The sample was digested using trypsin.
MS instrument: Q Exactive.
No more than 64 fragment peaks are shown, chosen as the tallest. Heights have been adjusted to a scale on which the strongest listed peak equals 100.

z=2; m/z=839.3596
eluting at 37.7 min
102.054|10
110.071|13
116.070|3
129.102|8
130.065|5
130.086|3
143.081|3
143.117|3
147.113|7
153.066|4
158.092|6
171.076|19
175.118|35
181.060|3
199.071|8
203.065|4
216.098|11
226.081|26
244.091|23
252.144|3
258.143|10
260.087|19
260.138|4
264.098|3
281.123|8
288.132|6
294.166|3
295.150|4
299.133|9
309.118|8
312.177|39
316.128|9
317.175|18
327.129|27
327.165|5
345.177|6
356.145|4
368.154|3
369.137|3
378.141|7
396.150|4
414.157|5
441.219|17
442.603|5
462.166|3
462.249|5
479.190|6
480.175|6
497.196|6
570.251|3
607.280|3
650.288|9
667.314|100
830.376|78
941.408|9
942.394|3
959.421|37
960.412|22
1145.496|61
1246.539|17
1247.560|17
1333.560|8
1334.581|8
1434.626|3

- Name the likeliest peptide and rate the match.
  ENTSTWEYPEEHR (confident)

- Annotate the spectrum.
  175.118	y1
312.177	y2
441.219	y3
667.314	y5
830.376	y6
959.421	y7
1145.496	y8
1246.539	y9
1434.626	y11
244.091	b2
158.092	y1-NH3
294.166	y2-H2O
295.150	y2-NH3
650.288	y5-NH3
941.408	y7-H2O
942.394	y7-NH3
226.081	b2-H2O
327.129	b3-H2O
414.157	b4-H2O
102.054	a1
216.098	a2
260.138	int TW-CO
288.132	int TW
316.128	int WE
356.145	int PEE
378.141	int EEH-H2O
396.150	int EEH
479.190	int WEY
110.071	imm(H)

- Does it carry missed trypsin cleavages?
  Missed cleavages: none.

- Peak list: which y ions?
  y1, y2, y3, y5, y6, y7, y8, y9 and y11.

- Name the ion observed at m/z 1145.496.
  You are looking at y8 at m/z 1145.496, which corresponds to the last 8 residues (WEYPEEHR), charge 1+.